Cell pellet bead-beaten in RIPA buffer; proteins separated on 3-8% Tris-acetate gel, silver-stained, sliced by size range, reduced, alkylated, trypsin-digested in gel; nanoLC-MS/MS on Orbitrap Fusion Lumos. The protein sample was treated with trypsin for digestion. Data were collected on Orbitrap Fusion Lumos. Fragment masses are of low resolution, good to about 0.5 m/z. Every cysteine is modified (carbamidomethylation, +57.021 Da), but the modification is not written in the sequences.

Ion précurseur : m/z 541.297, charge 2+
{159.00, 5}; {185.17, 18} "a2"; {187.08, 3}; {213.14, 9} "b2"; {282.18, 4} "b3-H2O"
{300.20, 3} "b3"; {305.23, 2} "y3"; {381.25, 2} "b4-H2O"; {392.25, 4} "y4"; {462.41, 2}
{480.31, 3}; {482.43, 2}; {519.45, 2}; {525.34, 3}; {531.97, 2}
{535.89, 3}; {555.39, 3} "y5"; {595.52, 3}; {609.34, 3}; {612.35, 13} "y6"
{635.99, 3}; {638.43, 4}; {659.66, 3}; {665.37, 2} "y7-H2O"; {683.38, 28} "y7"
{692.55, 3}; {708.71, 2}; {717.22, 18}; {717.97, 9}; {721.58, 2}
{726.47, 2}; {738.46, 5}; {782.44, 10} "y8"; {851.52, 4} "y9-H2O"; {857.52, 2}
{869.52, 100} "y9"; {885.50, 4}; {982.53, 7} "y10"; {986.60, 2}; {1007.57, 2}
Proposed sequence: VISVAGYSGTK
Confidence: almost certain
Mods: none | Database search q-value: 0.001 | Observed mass: 1080.579 Da